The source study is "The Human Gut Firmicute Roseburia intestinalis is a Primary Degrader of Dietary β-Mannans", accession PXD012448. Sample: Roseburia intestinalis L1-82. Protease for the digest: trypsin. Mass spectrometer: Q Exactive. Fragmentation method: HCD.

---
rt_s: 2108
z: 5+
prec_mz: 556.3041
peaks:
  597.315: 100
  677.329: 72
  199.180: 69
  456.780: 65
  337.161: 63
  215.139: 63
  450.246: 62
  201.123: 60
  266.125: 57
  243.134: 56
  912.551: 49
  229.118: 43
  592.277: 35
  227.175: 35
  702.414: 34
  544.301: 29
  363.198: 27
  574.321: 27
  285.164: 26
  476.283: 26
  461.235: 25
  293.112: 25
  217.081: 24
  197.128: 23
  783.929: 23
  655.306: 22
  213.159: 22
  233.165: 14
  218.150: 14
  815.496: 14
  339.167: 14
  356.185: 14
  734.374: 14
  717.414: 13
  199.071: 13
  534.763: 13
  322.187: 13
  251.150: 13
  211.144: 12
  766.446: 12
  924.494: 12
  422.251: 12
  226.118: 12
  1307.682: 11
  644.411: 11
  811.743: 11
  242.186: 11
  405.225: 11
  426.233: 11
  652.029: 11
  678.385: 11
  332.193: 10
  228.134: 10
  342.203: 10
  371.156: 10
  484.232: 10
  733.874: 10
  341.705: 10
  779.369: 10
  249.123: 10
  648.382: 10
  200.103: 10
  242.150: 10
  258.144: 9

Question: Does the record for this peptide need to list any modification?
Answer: No, none.

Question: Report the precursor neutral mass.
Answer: 2776.484 Da = 5 × (m/z − 1.00728).

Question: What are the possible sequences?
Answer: AGHAIFLDTATLKYEYAPIKLENAK, confident, 99%

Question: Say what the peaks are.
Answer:
  201.123 y2-17
  218.150 y2
  266.125 b3
  322.187 internal HAI
  332.193 y3
  337.161 b4
  422.251 a5
  450.246 b5
  456.780 y8^2
  461.235 y4
  574.321 y5
  597.315 b6
  702.414 y6
  783.929 y13^2
  815.496 y7
  912.551 y8
  1307.682 b24-17^2

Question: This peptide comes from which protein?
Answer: Galactokinase (galK, C7GE29), residues 184 to 208.

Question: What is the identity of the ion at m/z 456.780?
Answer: At m/z 456.780: y8^2, corresponding to the last 8 residues (PIKLENAK), charge 2+.

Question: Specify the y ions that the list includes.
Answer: y2, y3, y4, y5, y6, y7, y8 and y13.

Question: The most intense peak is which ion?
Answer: mz=597.315; ion=b6; description=the first 6 residues (AGHAIF), charge 1+